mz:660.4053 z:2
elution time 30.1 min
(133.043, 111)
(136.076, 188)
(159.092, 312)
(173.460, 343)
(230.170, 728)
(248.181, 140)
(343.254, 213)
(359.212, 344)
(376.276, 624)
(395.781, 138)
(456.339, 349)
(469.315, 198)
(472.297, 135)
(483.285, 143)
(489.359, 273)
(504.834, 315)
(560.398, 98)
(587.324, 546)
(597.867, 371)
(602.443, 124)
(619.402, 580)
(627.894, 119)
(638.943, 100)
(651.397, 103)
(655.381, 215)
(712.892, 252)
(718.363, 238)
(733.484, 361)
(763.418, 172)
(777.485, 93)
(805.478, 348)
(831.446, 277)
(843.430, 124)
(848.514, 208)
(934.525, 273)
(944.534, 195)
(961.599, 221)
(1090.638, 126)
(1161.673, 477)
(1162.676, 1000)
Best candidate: (+229.16)-EIDMLLK(+229.16) (99%)
Modified residues: a TMT 6/10/11-plex tag on the N-terminus and a TMT 6/10/11-plex tag on K7
Elemental formula: C54[13C]8H108N10[15N]2O16S
Calculated monoisotopic mass: 1318.7936 Da
Precursor mass error: +1.8 ppm
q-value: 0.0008
From protein: Programmed cell death protein 4 (PDCD4, Q53EL6)
Taxon: Homo sapiens
Stretches of unproven order: none
Interpreted peaks: 230.17 cleaved tag, 359.21 b1, 376.28 y1, 472.30 b2, 489.36 y2, 587.32 b3, 602.44 y3, 651.40 precursor-18(2+), 718.36 b4, 733.48 y4, 831.45 b5, 848.51 y5, 944.53 b6, 961.60 y6

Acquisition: Species: Homo sapiens. Recorded for this sample: material: sperm from semen; clinical group: normal. Protein digestion was performed with trypsin. The mass spectrometer used was Orbitrap Fusion, with HCD as the fragmentation method.